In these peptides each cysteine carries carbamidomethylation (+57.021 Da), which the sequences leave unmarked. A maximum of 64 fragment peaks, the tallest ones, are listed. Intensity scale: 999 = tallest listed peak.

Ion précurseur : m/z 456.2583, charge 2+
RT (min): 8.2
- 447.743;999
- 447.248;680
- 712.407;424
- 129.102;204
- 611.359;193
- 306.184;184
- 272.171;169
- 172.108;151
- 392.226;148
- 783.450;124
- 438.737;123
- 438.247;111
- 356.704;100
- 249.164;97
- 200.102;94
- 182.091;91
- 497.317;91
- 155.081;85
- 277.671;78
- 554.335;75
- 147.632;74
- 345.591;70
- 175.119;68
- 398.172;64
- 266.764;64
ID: QATGGPKPR
Certainty: 99%
Other contenders: nothing close
Molecular formula: C38H66N14O12; Cleavages seen: 7 of 8; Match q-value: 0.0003; From protein: T-complex protein 1 subunit theta (cct-8, Q9N358); Taxon: Caenorhabditis elegans
Fragment matches:
- 447.743;999 = p-NH3++
- 447.248;680 = p-H2O++
- 712.407;424 = y7
- 129.102;204 = unknown
- 611.359;193 = y6
- 306.184;184 = y6++
- 272.171;169 = y2
- 172.108;151 = a2
- 392.226;148 = y8++
- 783.450;124 = y8
- 438.737;123 = unknown
- 438.247;111 = unknown
- 356.704;100 = y7++
- 249.164;97 = y4++
- 200.102;94 = b2
- 182.091;91 = b2-H2O
- 497.317;91 = y4
- 155.081;85 = internal GP
- 277.671;78 = y5++
- 554.335;75 = y5
- 147.632;74 = unknown
- 345.591;70 = unknown
- 175.119;68 = y1
- 398.172;64 = unknown
- 266.764;64 = unknown

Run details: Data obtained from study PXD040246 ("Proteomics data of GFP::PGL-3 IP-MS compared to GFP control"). The sample was prepared from Caenorhabditis elegans. Sample details: material: embryos; treatment: heat stress (26 °C); extract: GFP-Trap immunoprecipitation. For digestion, trypsin was used. Mass spectrometer Orbitrap Exploris 480, fragmentation HCD.